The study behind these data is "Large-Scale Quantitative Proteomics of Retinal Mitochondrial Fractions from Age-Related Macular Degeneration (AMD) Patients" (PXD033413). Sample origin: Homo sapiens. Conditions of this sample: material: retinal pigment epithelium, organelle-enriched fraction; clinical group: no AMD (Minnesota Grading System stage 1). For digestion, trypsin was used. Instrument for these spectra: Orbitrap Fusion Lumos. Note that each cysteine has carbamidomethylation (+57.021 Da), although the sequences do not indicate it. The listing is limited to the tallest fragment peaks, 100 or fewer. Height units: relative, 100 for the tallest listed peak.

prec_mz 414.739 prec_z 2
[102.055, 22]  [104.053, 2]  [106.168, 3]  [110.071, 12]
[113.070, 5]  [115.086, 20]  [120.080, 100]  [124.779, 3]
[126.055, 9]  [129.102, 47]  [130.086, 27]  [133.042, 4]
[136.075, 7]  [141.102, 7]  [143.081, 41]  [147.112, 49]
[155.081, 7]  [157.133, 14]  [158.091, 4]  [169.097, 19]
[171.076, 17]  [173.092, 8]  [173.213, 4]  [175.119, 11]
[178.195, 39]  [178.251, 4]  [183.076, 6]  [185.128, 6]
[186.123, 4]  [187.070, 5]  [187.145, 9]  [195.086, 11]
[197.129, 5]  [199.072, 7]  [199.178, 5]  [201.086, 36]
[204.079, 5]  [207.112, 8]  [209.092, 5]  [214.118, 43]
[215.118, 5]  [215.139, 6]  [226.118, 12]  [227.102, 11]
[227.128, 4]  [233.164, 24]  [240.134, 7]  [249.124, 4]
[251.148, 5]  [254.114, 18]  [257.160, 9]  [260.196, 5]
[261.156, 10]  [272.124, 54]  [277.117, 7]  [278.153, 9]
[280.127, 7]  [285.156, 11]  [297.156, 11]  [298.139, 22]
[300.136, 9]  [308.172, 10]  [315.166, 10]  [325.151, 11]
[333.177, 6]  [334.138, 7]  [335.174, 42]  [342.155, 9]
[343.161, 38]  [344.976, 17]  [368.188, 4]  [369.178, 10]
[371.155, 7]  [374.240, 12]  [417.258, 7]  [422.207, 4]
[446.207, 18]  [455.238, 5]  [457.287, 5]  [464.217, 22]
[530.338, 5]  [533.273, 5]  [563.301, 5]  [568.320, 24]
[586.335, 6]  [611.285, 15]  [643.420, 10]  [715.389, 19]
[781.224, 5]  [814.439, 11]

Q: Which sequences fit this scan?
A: {"LFGHLNK": 0.95}

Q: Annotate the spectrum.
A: y1 (147.11), y3 (374.24), y6 (715.39), b2 (261.16), b4 (455.24), b5 (568.32), y1-H2O (129.10), y1-NH3 (130.09), b6-NH3++ (333.18), a2 (233.16), int. GHL (308.17), int. FGH (342.16), imm(H) (110.07), imm(F) (120.08)